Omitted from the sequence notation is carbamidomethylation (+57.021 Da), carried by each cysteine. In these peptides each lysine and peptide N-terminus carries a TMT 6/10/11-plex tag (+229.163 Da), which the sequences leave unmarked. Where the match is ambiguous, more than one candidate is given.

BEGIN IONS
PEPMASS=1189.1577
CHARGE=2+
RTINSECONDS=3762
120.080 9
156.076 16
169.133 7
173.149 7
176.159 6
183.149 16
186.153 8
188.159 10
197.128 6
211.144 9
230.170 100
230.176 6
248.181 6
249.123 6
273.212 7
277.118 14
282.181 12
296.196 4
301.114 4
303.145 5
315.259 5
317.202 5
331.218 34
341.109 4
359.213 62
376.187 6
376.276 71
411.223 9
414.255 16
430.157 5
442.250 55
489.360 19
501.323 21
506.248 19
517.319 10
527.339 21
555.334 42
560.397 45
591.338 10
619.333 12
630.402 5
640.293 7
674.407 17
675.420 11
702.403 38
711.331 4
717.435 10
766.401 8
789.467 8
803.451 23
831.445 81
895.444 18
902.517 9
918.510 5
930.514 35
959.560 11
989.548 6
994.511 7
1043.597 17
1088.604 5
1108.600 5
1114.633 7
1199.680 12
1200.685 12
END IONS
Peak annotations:
| m/z | ion |
|---|---|
| 230.170 | whole tag |
| 831.445 | b5-64 |
| 376.276 | y1 |
| 359.213 | b1 |
| 442.250 | b2-64 |
| 560.397 | y3 |
| 555.334 | b3-64 |
| 702.403 | b4-64 |
| 930.514 | b6-64 |
| 331.218 | a1 |
| 489.360 | y2 |
| 506.248 | b2 |
| 895.444 | b5 |
| 1043.597 | b7-64 |
| 1200.685 | y9 isotope |
| 282.181 | internal-LAP |
| 1199.680 | y9 |
| 619.333 | b3 |
| 675.420 | y4 |
| 591.338 | a3 |
| 411.223 | internal-PLAE |
| 120.080 | Imm-F |
| 766.401 | b4 |
| 789.467 | y5 |
| 1114.633 | b8-64 |
| 640.293 | internal-PLAEND |
| 994.511 | b6 |
| 376.187 | internal-FEV |
| 989.548 | y7 |
| 430.157 | internal-AEND |
| 918.510 | y6 |
| 301.114 | internal-NDA |
Putative IDs:
1) EM[Oxidation]IFEVLAPLAENDAIK, 0.99
PTMs: oxidation on M2
Bond coverage: 14 of 16
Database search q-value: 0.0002
Precursor neutral mass: 2376.301 Da
Order taken from the database: L7-A8, P9-L10

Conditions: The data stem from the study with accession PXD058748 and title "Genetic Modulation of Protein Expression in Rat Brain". The material is from Rattus norvegicus. The sample: material: whole brain. Proteolytic enzyme: trypsin. Fragment spectra were generated by HCD and measured on Orbitrap Fusion.